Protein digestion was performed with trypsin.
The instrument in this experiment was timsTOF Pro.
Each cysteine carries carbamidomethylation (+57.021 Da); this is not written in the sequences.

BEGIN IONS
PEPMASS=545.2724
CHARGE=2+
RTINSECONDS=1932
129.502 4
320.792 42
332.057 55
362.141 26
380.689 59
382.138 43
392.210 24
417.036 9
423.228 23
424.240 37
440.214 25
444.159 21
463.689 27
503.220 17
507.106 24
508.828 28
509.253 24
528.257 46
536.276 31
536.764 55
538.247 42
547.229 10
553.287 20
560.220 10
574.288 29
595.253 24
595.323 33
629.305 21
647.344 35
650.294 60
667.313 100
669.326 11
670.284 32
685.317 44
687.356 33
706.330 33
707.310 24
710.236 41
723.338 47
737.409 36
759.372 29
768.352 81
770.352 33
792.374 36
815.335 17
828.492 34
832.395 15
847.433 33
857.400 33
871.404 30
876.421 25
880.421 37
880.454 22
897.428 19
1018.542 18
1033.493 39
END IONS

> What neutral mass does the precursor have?
Mass (neutral) 1088.530 Da, computed as (m/z − 1.00728) × 2.

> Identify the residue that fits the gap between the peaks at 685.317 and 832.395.
A residue mass of 147.068, that of phenylalanine (F), matches the observed gap of 147.078.

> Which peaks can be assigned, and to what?
423.228 y3; 538.247 y4; 685.317 y5; 832.395 y6; 667.313 b5; 768.352 b6; 650.294 b5-17; 897.428 b7-18; 536.276 precursor-18^2+; 536.764 precursor-17^2+

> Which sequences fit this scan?
- RTFFDTFR - highly likely

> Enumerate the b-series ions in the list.
b5 and b6.